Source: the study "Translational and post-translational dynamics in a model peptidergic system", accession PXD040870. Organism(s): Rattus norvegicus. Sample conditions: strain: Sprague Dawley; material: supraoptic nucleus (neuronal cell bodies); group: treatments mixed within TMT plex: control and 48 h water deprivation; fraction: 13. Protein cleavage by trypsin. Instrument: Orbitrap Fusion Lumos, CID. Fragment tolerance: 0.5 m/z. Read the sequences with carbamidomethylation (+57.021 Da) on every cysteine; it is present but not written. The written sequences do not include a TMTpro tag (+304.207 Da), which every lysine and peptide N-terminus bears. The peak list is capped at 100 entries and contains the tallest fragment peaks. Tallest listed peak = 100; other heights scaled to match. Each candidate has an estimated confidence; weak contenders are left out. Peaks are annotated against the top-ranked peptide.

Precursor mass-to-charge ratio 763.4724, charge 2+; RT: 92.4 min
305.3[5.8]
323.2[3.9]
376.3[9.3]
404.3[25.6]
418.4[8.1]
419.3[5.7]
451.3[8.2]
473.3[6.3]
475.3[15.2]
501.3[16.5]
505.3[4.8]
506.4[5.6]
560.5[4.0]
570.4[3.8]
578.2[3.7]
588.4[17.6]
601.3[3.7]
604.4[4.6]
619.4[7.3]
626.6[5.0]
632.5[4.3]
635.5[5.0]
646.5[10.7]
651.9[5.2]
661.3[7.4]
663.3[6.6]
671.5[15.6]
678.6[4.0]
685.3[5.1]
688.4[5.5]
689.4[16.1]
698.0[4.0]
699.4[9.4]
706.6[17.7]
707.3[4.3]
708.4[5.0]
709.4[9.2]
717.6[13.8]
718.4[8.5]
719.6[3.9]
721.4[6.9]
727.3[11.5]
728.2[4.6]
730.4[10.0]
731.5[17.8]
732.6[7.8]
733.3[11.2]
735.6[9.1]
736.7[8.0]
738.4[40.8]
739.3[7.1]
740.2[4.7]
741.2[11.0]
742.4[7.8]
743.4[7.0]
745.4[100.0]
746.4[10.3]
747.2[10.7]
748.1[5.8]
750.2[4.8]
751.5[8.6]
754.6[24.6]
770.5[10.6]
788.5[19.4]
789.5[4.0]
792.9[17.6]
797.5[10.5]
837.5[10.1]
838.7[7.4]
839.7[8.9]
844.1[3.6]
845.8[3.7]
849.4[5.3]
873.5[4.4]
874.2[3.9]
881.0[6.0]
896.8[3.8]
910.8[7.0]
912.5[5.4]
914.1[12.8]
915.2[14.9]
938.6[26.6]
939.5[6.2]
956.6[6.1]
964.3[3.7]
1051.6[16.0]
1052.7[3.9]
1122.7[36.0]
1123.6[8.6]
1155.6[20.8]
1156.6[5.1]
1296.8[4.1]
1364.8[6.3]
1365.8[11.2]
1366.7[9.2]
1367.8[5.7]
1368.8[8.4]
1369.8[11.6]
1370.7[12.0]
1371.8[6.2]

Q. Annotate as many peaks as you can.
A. [(376.3, "a1"), (404.3, "b1"), (473.3, "y4"), (475.3, "b2"), (560.5, "a3"), (588.4, "b3"), (671.5, "b4-H2O"), (689.4, "b4"), (721.4, "y7-NH3"), (738.4, "y7"), (739.3, "y7 iso1"), (754.6, "p-H2O 2+"), (770.5, "b5-H2O"), (788.5, "b5"), (789.5, "b5 iso1"), (837.5, "y8"), (938.6, "y9"), (939.5, "y9 iso1"), (956.6, "b7"), (1051.6, "y10"), (1052.7, "y10 iso1"), (1122.7, "y11"), (1123.6, "y11 iso1")]

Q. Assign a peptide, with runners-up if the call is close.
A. VAITVPAPQLGR (99%)